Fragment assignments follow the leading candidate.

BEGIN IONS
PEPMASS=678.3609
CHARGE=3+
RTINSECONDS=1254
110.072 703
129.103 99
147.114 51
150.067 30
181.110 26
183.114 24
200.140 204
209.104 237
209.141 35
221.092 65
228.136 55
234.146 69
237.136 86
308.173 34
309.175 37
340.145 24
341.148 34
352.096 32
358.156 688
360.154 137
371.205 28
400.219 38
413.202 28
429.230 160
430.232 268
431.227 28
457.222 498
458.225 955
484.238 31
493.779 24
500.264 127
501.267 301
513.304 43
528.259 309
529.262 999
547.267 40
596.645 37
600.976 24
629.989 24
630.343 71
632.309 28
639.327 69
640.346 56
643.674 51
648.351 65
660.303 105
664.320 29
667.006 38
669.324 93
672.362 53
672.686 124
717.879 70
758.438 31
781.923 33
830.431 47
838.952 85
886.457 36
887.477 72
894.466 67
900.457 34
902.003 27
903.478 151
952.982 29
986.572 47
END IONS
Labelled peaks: imm(H) 110.072, y1-H2O 129.103, y1 147.114, a2 200.140, b2 228.136, y2 234.146, b3-NH3 340.145, y3 371.205, y15+++ 640.346, precursor-H2O+++ 672.362, precursor-NH3+++ 672.686, y11++ 717.879, y12++ 781.923, y13-NH3++ 830.431, y13++ 838.952, y14-H2O++ 894.466, b14++ 900.457, y14++ 903.478
Leading candidate: NLENKNQLFREIYHSK
Reliability: 90%
Theoretical neutral mass: 2032.0490 Da
Mass error: +5.8 ppm
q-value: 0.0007
Order taken from the database: N6-Y13

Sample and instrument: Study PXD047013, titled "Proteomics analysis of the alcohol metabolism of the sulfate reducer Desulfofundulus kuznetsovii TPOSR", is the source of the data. Taxonomy: Desulfofundulus sp. TPOSR. Sample conditions: strain: TPOSR (DSM 110707); genome: GCF_011393055.1; material: cells; treatment: methanol (20 mM) as electron donor; time: mid-exponential phase. The proteins had been digested by trypsin. Instrument and fragmentation method: Orbitrap Exploris 480, HCD.